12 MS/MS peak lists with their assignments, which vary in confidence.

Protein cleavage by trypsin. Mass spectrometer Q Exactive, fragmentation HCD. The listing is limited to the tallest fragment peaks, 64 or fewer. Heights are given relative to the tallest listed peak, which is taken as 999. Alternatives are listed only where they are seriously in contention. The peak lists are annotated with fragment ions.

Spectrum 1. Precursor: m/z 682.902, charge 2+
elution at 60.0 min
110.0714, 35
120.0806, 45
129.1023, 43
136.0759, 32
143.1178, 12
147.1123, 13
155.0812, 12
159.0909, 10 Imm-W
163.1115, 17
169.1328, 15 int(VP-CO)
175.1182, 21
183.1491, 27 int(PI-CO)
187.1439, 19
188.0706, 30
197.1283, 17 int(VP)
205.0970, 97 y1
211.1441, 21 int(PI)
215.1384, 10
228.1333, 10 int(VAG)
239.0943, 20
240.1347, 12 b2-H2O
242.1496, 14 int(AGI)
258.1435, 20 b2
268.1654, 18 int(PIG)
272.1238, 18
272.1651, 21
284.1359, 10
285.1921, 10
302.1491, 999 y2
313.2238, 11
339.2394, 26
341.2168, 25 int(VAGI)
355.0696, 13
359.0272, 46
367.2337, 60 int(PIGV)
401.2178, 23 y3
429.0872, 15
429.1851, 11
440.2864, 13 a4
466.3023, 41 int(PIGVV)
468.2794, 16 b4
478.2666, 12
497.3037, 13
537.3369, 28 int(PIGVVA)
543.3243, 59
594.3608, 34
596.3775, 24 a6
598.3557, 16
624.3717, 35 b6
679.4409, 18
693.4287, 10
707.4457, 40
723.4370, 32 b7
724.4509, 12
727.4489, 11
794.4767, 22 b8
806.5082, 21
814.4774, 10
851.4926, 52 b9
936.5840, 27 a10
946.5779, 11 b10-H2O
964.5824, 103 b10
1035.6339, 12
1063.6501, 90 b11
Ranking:
1. KEPIGVVAGIVPW | 99%
Calculated monoisotopic mass: 1363.7864 Da; Neutral mass: 1363.789 Da; Specificity: one end was not made by the enzyme

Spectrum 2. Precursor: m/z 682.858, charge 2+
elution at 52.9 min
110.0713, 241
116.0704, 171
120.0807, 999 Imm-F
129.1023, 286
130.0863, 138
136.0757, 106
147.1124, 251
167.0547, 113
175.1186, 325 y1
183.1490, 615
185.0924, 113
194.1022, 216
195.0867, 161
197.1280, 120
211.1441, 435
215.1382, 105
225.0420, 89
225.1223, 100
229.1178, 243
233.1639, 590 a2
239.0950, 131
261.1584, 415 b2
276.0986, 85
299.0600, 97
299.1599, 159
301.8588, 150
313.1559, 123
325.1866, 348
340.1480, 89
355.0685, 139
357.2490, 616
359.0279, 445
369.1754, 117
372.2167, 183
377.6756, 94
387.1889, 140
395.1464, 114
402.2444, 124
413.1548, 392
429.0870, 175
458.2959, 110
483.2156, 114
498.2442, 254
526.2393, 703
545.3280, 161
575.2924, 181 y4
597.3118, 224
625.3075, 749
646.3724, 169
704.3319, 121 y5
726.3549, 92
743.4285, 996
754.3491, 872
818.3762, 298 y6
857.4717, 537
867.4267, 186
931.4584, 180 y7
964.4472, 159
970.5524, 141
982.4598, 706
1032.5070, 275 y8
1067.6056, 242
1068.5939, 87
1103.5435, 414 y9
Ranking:
1. LFATLNEWVDR via the M+1 peak | 99%
Calculated monoisotopic mass: 1362.6932 Da; Neutral mass: 1363.701 Da (M+1 peak)

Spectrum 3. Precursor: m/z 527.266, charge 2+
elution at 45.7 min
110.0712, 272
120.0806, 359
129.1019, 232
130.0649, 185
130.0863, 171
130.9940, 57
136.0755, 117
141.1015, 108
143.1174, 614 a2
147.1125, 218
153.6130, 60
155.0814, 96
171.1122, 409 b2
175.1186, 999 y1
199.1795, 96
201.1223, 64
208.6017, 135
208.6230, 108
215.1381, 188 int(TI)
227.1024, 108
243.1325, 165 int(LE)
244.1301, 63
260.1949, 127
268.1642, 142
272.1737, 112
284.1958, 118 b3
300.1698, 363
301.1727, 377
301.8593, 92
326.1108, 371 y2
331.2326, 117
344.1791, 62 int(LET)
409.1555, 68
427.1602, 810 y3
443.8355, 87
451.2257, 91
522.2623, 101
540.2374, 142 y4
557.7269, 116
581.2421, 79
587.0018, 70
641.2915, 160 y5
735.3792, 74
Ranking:
1. GILETITC[Trioxidation]R | 90%
Calculated monoisotopic mass: 1052.5172 Da; Neutral mass: 1052.517 Da

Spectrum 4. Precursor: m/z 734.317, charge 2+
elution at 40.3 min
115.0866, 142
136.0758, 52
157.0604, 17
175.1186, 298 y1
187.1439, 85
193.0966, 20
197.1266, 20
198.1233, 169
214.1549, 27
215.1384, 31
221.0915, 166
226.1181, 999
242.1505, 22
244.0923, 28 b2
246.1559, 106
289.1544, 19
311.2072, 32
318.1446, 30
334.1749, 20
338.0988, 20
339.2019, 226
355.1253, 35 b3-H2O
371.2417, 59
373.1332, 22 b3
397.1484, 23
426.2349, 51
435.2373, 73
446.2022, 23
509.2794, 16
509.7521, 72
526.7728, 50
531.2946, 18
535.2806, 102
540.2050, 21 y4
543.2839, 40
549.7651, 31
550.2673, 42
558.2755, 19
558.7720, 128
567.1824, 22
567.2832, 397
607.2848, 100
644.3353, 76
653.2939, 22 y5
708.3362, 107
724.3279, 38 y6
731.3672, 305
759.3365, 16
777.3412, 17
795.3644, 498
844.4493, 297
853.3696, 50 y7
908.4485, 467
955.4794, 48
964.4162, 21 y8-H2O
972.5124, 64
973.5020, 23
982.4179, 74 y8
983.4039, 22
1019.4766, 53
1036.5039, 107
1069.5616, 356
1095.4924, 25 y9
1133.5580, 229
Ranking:
1. ENELEEALM[Dioxidation]SDR | 40%
Neutral mass: 1466.619 Da

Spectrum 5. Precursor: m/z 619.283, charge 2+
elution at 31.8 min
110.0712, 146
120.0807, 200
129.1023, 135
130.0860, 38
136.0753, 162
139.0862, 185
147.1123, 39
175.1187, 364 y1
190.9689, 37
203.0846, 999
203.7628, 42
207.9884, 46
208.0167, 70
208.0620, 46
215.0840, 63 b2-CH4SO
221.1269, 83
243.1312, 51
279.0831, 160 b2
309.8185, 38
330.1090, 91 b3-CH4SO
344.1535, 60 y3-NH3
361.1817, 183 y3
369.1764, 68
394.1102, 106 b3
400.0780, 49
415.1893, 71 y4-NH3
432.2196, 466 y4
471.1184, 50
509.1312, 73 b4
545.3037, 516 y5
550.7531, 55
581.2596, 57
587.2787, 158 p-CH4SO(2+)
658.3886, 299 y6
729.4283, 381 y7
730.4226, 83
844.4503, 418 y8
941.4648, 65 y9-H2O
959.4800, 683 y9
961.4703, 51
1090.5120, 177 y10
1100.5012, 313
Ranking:
1. M[Oxidation]MDDALLAGER | 90%
2. MM[Oxidation]DDALLAGER | 10%
Calculated monoisotopic mass: 1236.5479 Da; Neutral mass: 1236.551 Da; Specificity: one end was not made by the enzyme

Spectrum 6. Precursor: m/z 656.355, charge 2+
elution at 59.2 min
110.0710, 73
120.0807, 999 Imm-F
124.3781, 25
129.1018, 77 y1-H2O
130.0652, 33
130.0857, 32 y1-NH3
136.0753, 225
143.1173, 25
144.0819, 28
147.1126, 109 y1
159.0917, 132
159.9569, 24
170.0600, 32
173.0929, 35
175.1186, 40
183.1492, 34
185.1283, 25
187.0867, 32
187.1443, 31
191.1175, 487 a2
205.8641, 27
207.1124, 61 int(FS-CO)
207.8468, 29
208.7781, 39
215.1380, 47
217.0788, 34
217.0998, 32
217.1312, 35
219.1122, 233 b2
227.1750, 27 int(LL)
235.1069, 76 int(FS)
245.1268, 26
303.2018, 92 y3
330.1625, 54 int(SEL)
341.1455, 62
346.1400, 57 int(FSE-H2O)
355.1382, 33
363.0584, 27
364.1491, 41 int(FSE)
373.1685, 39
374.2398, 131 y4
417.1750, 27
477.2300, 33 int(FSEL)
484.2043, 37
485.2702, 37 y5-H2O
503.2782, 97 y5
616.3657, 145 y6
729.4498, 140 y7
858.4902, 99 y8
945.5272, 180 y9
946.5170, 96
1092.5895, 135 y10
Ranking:
1. AFFSELLEAGVK via the M+1 peak | 99%
Calculated monoisotopic mass: 1309.6918 Da; Neutral mass: 1310.695 Da (M+1 peak)

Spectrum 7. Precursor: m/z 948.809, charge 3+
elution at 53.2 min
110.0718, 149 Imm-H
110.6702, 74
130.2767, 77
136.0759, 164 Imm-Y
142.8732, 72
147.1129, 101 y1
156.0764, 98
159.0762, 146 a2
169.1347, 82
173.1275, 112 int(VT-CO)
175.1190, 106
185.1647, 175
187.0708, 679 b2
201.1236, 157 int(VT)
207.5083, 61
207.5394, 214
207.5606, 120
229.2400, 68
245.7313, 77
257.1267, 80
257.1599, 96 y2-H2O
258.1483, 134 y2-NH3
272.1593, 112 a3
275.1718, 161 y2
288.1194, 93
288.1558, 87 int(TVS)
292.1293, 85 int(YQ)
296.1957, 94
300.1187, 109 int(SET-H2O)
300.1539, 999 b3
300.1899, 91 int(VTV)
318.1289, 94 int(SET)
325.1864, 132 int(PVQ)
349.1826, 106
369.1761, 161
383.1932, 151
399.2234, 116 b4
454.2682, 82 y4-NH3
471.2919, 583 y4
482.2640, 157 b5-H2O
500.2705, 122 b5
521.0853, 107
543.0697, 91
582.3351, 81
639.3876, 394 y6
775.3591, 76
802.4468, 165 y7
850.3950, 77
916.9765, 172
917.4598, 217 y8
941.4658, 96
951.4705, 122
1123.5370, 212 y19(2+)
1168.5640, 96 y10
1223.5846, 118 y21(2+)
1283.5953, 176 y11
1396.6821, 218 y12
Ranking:
1. GELVTVSETYQQILN[Deamidated]NHDYPAPVQK | 90%
2. GELVTVSETYQQILNN[Deamidated]HDYPAPVQK | 10%
Calculated monoisotopic mass: 2843.3978 Da; Neutral mass: 2843.405 Da

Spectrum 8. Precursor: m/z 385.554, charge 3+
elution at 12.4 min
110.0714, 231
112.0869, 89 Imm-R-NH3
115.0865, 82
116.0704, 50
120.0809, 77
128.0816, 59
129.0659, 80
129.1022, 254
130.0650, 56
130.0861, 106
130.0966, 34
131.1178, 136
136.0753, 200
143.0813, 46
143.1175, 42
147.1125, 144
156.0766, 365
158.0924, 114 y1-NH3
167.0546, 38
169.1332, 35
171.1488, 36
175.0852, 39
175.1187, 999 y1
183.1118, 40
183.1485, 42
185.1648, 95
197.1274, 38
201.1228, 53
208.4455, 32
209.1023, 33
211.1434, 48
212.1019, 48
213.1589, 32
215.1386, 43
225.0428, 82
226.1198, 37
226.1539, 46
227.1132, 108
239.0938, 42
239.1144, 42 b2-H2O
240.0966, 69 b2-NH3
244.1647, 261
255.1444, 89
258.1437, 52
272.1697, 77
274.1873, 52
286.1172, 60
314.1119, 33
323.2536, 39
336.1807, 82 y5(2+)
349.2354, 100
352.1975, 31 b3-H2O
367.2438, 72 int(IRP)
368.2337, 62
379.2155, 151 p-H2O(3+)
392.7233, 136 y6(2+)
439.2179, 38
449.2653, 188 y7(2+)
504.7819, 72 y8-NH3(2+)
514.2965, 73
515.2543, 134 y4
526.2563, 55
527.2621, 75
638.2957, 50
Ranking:
1. QQLIRPQDR via the M+1 peak | 99%
Calculated monoisotopic mass: 1152.6364 Da; Neutral mass: 1153.640 Da (M+1 peak)

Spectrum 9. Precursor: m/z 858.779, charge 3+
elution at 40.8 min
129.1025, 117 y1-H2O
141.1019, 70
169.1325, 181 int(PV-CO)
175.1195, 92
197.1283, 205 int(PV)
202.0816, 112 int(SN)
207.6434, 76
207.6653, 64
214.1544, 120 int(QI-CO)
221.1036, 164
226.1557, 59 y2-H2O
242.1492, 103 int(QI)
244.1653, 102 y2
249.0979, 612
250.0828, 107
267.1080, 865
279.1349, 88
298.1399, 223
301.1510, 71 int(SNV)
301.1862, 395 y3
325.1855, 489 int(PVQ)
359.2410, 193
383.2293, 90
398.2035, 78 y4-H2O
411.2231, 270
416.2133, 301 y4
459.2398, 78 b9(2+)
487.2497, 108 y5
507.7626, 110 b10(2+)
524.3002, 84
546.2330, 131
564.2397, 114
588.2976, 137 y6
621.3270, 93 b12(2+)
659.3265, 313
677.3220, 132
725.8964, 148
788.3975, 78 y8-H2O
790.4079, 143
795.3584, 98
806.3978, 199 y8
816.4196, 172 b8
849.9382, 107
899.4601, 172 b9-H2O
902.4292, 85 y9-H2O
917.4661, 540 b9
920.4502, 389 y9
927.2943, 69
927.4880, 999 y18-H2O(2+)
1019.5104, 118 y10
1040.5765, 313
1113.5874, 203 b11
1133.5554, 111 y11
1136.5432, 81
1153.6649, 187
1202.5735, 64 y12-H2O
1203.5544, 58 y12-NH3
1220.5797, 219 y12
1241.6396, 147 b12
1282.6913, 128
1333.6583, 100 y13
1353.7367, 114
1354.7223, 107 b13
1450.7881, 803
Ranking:
1. KSTGQSNITPVQISNVNFATAN[Deamidated]GPK | 99%
Calculated monoisotopic mass: 2573.3085 Da; Neutral mass: 2573.315 Da

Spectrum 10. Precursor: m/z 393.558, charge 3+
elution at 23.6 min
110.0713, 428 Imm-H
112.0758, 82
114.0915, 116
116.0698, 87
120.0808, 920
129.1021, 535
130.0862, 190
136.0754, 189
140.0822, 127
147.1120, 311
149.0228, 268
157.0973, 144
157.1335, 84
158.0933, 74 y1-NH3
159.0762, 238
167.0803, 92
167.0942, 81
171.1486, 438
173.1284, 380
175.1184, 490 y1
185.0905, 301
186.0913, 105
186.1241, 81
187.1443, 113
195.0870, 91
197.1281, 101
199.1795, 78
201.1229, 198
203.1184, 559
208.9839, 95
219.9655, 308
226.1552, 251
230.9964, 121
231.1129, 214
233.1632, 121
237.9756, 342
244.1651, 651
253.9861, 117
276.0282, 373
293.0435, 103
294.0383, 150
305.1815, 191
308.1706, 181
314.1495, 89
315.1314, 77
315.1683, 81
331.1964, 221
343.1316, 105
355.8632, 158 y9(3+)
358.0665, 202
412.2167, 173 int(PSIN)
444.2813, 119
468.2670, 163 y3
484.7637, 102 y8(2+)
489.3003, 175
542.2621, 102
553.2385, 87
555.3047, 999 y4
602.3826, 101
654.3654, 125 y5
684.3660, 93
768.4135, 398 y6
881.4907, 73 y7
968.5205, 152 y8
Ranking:
1. IPSINVSK[Formyl]HR | 90%
Calculated monoisotopic mass: 1177.6568 Da; Neutral mass: 1177.652 Da

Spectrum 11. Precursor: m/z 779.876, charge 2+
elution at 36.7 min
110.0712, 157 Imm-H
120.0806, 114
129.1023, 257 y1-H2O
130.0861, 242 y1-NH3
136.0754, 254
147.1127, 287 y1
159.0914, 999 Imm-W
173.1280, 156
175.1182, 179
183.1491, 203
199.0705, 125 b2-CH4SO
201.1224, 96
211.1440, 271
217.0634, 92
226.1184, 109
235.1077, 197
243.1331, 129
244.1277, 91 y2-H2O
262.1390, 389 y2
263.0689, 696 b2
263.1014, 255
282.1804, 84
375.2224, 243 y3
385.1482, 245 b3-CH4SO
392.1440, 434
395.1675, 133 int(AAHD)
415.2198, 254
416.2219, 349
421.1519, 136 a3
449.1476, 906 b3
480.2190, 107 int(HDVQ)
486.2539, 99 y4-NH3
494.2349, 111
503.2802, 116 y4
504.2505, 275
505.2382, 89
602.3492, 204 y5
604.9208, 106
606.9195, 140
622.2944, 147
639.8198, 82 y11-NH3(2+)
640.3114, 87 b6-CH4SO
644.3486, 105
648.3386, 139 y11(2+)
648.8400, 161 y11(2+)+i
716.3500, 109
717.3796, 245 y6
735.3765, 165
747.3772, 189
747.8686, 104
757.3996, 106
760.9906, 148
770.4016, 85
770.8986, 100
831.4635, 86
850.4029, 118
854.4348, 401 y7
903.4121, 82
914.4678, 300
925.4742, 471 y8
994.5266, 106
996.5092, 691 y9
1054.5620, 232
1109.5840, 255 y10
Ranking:
1. M[Oxidation]DWLAAHDVQLDK via the M+1 peak | 99%
Calculated monoisotopic mass: 1556.7293 Da; Neutral mass: 1557.737 Da (M+1 peak)

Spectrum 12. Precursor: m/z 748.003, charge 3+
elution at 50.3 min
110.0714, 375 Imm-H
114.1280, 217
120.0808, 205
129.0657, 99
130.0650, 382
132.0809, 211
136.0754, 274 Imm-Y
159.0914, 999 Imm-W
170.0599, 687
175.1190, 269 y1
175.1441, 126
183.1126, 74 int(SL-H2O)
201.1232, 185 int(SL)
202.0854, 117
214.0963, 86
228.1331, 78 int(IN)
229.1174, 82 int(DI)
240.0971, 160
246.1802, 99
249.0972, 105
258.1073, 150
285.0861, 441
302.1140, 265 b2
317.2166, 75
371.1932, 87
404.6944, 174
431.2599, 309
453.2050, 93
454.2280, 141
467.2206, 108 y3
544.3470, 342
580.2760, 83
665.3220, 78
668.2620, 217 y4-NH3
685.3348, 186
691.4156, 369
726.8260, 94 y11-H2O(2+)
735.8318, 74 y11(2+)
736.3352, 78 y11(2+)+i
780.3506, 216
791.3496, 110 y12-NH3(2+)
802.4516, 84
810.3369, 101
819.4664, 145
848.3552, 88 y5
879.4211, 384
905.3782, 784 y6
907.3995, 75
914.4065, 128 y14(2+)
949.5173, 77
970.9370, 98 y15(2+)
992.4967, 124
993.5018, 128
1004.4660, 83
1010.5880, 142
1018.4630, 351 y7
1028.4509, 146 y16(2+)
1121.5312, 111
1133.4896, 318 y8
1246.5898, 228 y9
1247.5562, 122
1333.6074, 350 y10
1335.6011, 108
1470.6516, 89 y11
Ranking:
1. WDINDQHSLDIGYW[Dioxidation]YER | 90%
Calculated monoisotopic mass: 2240.9763 Da; Neutral mass: 2240.987 Da